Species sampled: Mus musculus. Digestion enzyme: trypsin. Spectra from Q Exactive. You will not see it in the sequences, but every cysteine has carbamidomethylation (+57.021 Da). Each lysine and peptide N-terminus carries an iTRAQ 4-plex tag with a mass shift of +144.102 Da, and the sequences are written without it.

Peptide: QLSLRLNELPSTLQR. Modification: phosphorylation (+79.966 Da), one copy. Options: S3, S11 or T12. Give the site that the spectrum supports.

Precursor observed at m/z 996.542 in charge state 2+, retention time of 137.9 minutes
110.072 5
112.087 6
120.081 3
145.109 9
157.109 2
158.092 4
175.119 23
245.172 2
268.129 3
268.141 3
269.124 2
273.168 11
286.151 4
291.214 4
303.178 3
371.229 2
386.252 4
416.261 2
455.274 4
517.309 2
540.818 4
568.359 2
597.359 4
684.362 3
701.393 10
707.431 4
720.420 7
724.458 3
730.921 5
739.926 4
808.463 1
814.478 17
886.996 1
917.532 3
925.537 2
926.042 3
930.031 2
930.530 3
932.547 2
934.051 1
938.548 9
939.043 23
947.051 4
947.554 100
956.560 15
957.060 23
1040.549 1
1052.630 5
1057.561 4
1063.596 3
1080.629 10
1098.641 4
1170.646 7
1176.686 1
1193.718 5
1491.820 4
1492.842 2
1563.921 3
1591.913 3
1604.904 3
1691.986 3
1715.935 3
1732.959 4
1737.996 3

The modified residue is S3: QLS[Phospho]LRLNELPSTLQR. Looking at y6 at 701.393, y7 at 814.478 and y10 at 1170.646, the match is with S3, not with S11. The observation of y6 at 701.393, y7 at 814.478 and y10 at 1170.646 is consistent with S3 and inconsistent with T12.

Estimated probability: 99%
Labelled peaks: immonium R-NH3 at 112.087 | whole tag at 145.109 | y1-H2O at 157.109 | y1-NH3 at 158.092 | y1 at 175.119 | a1 at 245.172 | b1 at 273.168 | y2-NH3 at 286.151 | y2 at 303.178 | b2 at 386.252 | y3 at 416.261 | b3-H3PO4 at 455.274 | y4 at 517.309 | b8-H3PO4++ at 540.818 | b4-H3PO4 at 568.359 | b9-H3PO4++ at 597.359 | y6-NH3 at 684.362 | y6 at 701.393 | y12++ at 720.420 | b5-H3PO4 at 724.458 | b12-H3PO4++ at 739.926 | y7 at 814.478 | prec-H3PO4++ at 947.554 | y9 at 1057.561 | b8-H3PO4 at 1080.629 | y10 at 1170.646 | b9-H3PO4 at 1193.718